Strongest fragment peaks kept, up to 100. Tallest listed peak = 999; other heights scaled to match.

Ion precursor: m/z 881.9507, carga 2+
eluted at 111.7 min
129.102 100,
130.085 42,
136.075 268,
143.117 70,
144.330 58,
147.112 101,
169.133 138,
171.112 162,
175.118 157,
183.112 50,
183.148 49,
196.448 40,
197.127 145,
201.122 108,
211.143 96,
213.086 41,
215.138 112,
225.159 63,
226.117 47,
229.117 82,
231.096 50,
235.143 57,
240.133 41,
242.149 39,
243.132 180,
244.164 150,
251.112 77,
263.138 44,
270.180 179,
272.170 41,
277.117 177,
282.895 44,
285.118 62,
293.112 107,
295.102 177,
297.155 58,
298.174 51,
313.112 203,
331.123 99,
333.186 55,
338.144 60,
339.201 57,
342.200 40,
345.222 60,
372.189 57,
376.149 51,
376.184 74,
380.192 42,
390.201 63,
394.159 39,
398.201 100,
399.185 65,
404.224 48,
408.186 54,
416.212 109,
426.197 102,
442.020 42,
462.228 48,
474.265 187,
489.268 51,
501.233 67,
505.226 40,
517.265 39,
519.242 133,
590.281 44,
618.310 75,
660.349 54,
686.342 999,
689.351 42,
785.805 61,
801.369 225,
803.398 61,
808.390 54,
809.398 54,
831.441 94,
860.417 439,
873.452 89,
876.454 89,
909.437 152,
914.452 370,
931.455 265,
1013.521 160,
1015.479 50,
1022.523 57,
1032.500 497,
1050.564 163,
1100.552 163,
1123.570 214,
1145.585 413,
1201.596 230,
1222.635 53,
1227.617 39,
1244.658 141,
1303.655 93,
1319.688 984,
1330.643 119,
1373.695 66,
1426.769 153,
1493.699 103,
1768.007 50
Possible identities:
1. ELFEVITAGNVQEASR (99%)
Modifications: none
Calculated monoisotopic mass: 1761.8897 Da
Error: -1.6 ppm
Protein's organism: Sparus aurata
Matched peaks:
  175.118 y1 +R
  333.186 y3 +AS
  462.228 y4 +E
  590.281 y5 +Q
  689.351 y6 +V
  803.398 y7 +N
  860.417 y8 +G
  931.455 y9 +A
  1032.500 y10 +T
  1145.585 y11 +I
  1244.658 y12 +V
  1373.695 y13 +E
  243.132 b2 +EL
  390.201 b3 +F
  519.242 b4 +E
  618.310 b5 +V
  1015.479 y10-NH3
  1227.617 y12-NH3
  372.189 b3-H2O
  501.233 b4-H2O
  215.138 a2
  342.200 EVI internal
  376.184 FEV internal
  489.268 LFEV internal

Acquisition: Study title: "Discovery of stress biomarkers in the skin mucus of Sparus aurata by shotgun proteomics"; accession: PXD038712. Sample organism: Sparus aurata. Sample conditions: material: skin mucus; treatment: hypoxia. Proteolytic enzyme: trypsin. Note that the instrument was Q Exactive.